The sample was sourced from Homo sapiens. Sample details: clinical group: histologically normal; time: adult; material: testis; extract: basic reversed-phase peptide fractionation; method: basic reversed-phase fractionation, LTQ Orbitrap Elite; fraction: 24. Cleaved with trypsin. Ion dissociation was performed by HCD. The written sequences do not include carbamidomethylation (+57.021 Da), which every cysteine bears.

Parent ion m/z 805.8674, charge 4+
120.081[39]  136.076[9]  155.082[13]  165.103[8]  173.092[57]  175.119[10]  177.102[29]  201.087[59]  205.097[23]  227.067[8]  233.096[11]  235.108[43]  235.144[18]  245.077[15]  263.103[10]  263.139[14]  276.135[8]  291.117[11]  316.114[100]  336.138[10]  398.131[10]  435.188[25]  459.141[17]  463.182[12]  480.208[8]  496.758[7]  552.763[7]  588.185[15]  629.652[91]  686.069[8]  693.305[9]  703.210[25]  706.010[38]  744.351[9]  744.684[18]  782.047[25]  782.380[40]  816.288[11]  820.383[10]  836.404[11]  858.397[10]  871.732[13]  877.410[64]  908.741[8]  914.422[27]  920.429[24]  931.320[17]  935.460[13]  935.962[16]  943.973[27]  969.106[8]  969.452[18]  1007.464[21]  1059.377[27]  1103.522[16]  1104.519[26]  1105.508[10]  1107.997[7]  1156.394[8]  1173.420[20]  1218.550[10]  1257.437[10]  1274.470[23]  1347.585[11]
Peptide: AEDFQGNDLDNDPNRGNQVERPQMTFGR
Confidence: very high, 99%
Mods: none; Calculated mass: 3219.4388 Da; Explained intensity: 67%; Bonds covered: 13 of 27; Protein: Protein SSX2 (SSX2, Q16385); Protein positions: 76-103; Precursor neutral mass: 3219.440 Da
Fragment assignments:
120.081[39][imm(F)]  136.076[9][n/a]  155.082[13][n/a]  165.103[8][n/a]  173.092[57][a(2)]  175.119[10][y(1)]  177.102[29][internal FG-CO]  201.087[59][b(2)]  205.097[23][internal FG]  227.067[8][internal ED-H2O]  233.096[11][internal MT]  235.108[43][internal DF-CO]  235.144[18][n/a]  245.077[15][internal ED]  263.103[10][internal DF]  263.139[14][n/a]  276.135[8][internal FQ]  291.117[11][n/a]  316.114[100][b(3)]  336.138[10][n/a]  398.131[10][n/a]  435.188[25][a(4)]  459.141[17][n/a]  463.182[12][b(4)]  480.208[8][n/a]  496.758[7][y(8)(2+)]  552.763[7][y(9)-NH3(2+)]  588.185[15][n/a]  629.652[91][y(16)(3+)]  686.069[8][n/a]  693.305[9][n/a]  703.210[25][n/a]  706.010[38][y(18)(3+)]  744.351[9][y(19)(3+)]  744.684[18][y(19)(3+)+i]  782.047[25][y(20)(3+)]  782.380[40][y(20)(3+)+i]  816.288[11][n/a]  820.383[10][y(21)(3+)]  836.404[11][y(7)]  858.397[10][y(22)(3+)]  871.732[13][n/a]  877.410[64][y(23)(3+)]  908.741[8][n/a]  914.422[27][n/a]  920.429[24][n/a]  931.320[17][n/a]  935.460[13][y(16)-NH3(2+)]  935.962[16][y(16)-NH3(2+)+i]  943.973[27][y(16)(2+)]  969.106[8][y(25)(3+)]  969.452[18][n/a]  1007.464[21][y(26)(3+)]  1059.377[27][n/a]  1103.522[16][n/a]  1104.519[26][y(9)-NH3]  1105.508[10][n/a]  1107.997[7][n/a]  1156.394[8][n/a]  1173.420[20][n/a]  1218.550[10][n/a]  1257.437[10][n/a]  1274.470[23][n/a]  1347.585[11][n/a]